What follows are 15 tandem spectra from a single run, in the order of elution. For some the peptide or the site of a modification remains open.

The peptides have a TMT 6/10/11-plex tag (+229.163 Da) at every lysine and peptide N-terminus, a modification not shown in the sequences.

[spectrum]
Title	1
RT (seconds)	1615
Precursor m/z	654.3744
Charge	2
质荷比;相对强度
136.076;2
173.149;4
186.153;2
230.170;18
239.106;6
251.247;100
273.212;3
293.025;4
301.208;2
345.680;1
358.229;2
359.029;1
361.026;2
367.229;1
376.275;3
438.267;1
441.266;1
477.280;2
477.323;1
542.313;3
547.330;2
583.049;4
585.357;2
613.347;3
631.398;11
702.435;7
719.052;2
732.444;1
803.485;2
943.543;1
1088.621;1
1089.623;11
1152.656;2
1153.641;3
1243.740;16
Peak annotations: {"y1": 376.28, "y2": 477.32, "y4": 631.40, "y5": 702.44, "y6": 803.49, "b1": 301.21, "b2": 358.23, "y8-CH4SO": 943.54, "b3-CH4SO": 441.27, "b4-CH4SO": 542.31, "b5-CH4SO": 613.35, "a1": 273.21, "intact tag": 230.17}
Assignment: AGM[Oxidation]TAPGTK
Posterior probability: 90%

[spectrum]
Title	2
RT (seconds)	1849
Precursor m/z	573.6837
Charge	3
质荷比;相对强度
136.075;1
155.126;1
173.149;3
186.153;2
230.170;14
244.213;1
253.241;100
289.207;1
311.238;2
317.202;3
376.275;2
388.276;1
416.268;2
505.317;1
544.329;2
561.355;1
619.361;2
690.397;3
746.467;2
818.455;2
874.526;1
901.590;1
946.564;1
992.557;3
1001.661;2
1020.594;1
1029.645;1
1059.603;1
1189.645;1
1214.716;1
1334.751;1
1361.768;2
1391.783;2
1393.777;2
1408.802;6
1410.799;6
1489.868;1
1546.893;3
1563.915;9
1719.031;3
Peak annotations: {"y1": 376.28, "y2": 505.32, "y3": 619.36, "y4": 690.40, "y5": 818.46, "b1": 317.20, "b2": 416.27, "b3": 544.33, "b4": 901.59, "b5": 1029.65, "b7": 1214.72, "a1": 289.21, "a2": 388.28, "precursor": 1719.03, "intact tag": 230.17}
Assignment: SVQKQANEK
Posterior probability: 90%

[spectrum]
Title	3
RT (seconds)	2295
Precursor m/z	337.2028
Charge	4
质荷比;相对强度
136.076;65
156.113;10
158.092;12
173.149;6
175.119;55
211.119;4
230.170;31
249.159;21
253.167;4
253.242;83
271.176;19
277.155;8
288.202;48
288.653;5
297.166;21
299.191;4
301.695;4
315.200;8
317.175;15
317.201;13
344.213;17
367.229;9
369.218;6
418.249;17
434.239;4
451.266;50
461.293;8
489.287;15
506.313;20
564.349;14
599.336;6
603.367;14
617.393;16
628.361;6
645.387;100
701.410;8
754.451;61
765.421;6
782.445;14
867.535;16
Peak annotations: {"y1": 175.12, "y2": 288.20, "y3": 451.27, "y4": 564.35, "y5": 701.41, "b1": 317.20, "b2": 418.25, "b3": 489.29, "b4": 645.39, "b5": 782.45, "y1-NH3": 158.09, "y2-NH3": 271.18, "y3-NH3": 434.24, "b4-NH3": 628.36, "b5-NH3": 765.42, "a3": 461.29, "a4": 617.39, "a5": 754.45, "internal LY-CO": 249.16, "internal LY": 277.16, "Y immonium": 136.08, "intact tag": 230.17}
Assignment: STARHLYLR
Posterior probability: 99%

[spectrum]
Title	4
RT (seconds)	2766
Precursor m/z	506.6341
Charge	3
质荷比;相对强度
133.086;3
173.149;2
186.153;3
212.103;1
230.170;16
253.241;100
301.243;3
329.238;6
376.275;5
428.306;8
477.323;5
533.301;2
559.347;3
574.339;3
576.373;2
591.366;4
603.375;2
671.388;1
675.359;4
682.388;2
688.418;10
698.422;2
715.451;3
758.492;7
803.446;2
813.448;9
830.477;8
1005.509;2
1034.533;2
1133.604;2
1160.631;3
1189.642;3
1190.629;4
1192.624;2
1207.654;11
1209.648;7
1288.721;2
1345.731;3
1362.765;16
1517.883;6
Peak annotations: {"y1": 376.28, "y2": 477.32, "y3": 591.37, "y4": 688.42, "y5": 803.45, "b1": 329.24, "b2": 428.31, "b3": 559.35, "b4": 715.45, "b5": 830.48, "y3-NH3": 574.34, "y4-NH3": 671.39, "b4-NH3": 698.42, "b5-NH3": 813.45, "a1": 301.24, "precursor": 1517.88, "intact tag": 230.17}
Assignment: VVMRDPNTK
Posterior probability: 99%

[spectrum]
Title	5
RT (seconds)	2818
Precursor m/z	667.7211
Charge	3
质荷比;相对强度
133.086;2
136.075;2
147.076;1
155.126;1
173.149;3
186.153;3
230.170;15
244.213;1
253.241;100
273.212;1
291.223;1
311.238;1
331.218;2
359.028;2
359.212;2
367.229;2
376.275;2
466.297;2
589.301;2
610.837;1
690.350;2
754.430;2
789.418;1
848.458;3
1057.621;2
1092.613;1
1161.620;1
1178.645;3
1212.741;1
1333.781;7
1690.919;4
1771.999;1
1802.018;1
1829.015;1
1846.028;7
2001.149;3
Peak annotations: {"y1": 376.28, "y4": 754.43, "y6": 1212.74, "b1": 359.21, "b3": 589.30, "b4": 690.35, "b5": 789.42, "a1": 331.22, "precursor": 2001.15, "Y immonium": 136.08, "intact tag": 230.17}
Assignment: ETETVTKSYQK
Posterior probability: 90%

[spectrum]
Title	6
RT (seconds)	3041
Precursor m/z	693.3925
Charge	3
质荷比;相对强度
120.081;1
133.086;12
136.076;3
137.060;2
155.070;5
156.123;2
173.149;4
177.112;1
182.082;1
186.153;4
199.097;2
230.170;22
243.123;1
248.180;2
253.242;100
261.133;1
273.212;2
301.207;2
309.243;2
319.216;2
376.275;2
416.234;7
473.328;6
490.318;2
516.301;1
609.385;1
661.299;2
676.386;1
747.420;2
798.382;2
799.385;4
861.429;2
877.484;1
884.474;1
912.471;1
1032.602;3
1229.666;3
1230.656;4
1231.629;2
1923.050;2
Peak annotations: {"y1": 376.28, "y2": 490.32, "y4": 676.39, "y5": 747.42, "y7^2": 609.39, "b1": 301.21, "b2": 416.23, "a1": 273.21, "intact tag": 230.17}
Assignment: AN[Deamidated]GTTADKIAADNK
Posterior probability: 85%

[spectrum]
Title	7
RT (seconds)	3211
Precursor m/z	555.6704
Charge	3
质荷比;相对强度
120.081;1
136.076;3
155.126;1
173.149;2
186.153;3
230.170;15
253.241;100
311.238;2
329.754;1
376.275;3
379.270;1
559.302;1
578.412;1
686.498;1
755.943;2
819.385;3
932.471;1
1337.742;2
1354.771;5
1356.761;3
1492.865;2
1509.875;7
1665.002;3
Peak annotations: {"y1": 376.28, "b4": 559.30, "b6": 819.39, "b7": 932.47, "precursor": 1665.00, "intact tag": 230.17}
Assignment: GTGNMEIKK
Posterior probability: 90%

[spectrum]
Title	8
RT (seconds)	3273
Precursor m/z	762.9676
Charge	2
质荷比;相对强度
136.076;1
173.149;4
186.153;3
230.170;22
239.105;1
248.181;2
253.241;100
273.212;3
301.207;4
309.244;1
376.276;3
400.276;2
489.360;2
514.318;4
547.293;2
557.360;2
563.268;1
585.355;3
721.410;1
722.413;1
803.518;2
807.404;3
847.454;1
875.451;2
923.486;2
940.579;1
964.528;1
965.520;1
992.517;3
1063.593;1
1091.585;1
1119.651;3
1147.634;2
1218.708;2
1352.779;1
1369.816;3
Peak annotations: {"y1": 376.28, "y2": 489.36, "y5": 803.52, "y6": 940.58, "b1": 301.21, "b2": 400.28, "b3": 514.32, "b4": 585.36, "b5": 722.41, "b7": 923.49, "a1": 273.21, "a4": 557.36, "intact tag": 230.17}
Assignment: AVNAHSNILK
Posterior probability: 90%

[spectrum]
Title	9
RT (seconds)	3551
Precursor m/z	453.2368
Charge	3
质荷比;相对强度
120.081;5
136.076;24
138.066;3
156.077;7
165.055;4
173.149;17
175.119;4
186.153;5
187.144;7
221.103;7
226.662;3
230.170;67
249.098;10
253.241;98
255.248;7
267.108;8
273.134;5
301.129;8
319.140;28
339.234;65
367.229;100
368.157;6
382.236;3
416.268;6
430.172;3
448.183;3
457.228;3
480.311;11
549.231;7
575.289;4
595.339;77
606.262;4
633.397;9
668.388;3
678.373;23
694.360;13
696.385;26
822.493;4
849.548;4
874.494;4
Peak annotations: {"y2": 319.14, "y3": 448.18, "y4": 549.23, "b1": 367.23, "b2": 480.31, "b3": 595.34, "b4": 696.39, "y2-H2O": 301.13, "y3-H2O": 430.17, "b4-H2O": 678.37, "a1": 339.23, "a4": 668.39, "internal EH-H2O": 249.10, "internal EH": 267.11, "internal TEH": 368.16, "Y immonium": 136.08, "intact tag": 230.17}
Assignment: HLDTLTEHY
Posterior probability: 99%

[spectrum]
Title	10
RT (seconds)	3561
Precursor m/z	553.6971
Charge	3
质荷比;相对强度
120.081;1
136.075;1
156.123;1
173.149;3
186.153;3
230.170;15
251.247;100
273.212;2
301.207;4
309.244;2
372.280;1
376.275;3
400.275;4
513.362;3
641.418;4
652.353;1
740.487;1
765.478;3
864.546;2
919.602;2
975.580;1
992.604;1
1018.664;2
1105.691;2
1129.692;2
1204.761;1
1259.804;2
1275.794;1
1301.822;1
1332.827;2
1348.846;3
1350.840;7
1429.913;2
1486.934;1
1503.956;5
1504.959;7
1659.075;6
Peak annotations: {"y1": 376.28, "y4": 919.60, "y5": 1018.66, "y7": 1259.80, "b1": 301.21, "b2": 400.28, "b3": 513.36, "b4": 641.42, "b5": 740.49, "y6-NH3": 1129.69, "a1": 273.21, "a2": 372.28, "precursor": 1659.08, "intact tag": 230.17}
Assignment: AVIQVGKEK
Posterior probability: 90%

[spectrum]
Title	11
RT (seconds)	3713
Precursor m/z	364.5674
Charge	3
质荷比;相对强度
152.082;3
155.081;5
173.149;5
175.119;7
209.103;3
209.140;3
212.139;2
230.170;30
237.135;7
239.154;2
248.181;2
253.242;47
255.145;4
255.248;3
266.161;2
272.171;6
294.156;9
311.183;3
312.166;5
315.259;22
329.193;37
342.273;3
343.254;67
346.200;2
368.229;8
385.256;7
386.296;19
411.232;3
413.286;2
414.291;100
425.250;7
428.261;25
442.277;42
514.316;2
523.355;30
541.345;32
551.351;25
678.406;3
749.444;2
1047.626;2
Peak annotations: {"y3": 385.26, "y4": 442.28, "y5": 541.35, "y6": 678.41, "y7": 749.44, "b1": 343.25, "b2": 414.29, "b3": 551.35, "y3-NH3": 368.23, "y4-NH3": 425.25, "a1": 315.26, "a2": 386.30, "a3": 523.36, "internal GP": 155.08, "internal AH": 209.10, "internal HV-CO": 209.14, "internal HV": 237.14, "internal HVG": 294.16, "internal GPR": 311.18, "intact tag": 230.17}
Assignment: LAHVGPRL
Posterior probability: 99%

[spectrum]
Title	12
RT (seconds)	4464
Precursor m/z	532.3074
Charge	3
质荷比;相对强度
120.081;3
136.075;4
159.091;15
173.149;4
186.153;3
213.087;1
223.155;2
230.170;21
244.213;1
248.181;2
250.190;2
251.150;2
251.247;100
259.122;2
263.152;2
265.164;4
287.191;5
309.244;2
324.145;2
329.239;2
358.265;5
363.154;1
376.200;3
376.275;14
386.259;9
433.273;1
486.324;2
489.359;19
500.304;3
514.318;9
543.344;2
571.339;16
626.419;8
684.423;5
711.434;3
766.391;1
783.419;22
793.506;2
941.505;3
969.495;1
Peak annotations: {"y1": 376.28, "y2": 489.36, "y3": 626.42, "b1": 287.19, "b2": 386.26, "b3": 514.32, "b4": 571.34, "b6": 783.42, "b7": 969.50, "b6-NH3": 766.39, "a2": 358.27, "a3": 486.32, "a4": 543.34, "a7": 941.51, "internal PD": 213.09, "internal HL-CO": 223.16, "internal HL": 251.15, "internal WH": 324.15, "W immonium": 159.09, "intact tag": 230.17}
Assignment: GVQGPDWHLK
Posterior probability: 99%

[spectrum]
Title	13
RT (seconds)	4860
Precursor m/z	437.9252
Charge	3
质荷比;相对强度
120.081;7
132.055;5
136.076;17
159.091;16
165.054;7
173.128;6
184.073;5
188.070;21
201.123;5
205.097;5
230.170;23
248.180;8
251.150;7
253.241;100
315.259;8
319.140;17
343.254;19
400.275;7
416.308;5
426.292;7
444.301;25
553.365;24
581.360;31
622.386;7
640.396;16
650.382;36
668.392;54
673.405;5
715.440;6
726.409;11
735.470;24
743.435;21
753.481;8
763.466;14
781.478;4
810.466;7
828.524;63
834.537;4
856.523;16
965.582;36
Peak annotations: {"y1": 205.10, "b6": 743.44, "b7": 856.52, "b5-H2O": 668.39, "b6-NH3": 726.41, "a6": 715.44, "a7": 828.52, "W immonium": 159.09, "intact tag": 230.17}
Assignment: ASARAGIHLW at M+1
Posterior probability: 50%

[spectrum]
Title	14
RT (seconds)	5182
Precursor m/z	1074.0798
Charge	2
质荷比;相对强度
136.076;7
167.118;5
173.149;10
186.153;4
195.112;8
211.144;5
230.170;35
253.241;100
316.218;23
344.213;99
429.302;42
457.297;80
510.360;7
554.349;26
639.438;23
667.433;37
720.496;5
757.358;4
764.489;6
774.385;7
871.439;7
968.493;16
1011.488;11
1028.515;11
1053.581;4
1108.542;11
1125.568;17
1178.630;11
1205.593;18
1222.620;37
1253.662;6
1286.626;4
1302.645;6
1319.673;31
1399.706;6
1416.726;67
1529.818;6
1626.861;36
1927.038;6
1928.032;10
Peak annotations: {"y12": 1286.63, "b1": 344.21, "b2": 457.30, "b3": 554.35, "b4": 667.43, "b5": 764.49, "y10-CH4SO": 1028.52, "y11-CH4SO": 1125.57, "y12-CH4SO": 1222.62, "y13-CH4SO": 1319.67, "y14-CH4SO": 1416.73, "y15-CH4SO": 1529.82, "y16-CH4SO": 1626.86, "a1": 316.22, "a2": 429.30, "a4": 639.44, "Y immonium": 136.08, "intact tag": 230.17}
Assignment: NLPLPPPPPPRGGDLM[Oxidation]AY
Posterior probability: 80%

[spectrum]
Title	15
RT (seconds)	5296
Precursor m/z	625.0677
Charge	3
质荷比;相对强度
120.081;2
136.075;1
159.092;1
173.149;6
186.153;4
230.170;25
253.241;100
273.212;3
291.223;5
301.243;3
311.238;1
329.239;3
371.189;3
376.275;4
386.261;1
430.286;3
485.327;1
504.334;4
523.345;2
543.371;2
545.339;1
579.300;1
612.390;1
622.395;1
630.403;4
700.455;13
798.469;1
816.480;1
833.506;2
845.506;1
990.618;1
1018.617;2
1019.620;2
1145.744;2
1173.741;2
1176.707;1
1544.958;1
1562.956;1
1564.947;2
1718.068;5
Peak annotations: {"y1": 376.28, "y2": 504.33, "y4": 700.46, "y6^2": 622.40, "y9": 1544.96, "b1": 329.24, "b2": 430.29, "b3": 543.37, "b4": 630.40, "b5": 816.48, "b6": 1173.74, "b4-H2O": 612.39, "b5-H2O": 798.47, "a1": 301.24, "a6": 1145.74, "W immonium": 159.09, "intact tag": 230.17}
Assignment: VTLSWKPVQK
Posterior probability: 99%

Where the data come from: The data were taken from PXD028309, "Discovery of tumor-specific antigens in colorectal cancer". Species sampled: Homo sapiens. Recorded for this sample: material: colon tissue (tumor and matched normal adjacent tissue); clinical group: colorectal cancer patient; extract: MHC class I immunoprecipitation (W6/32); tmt channels: normal adjacent tissue (126) and tumor (127N). Digest: trypsin. MS instrument: Orbitrap Exploris 480.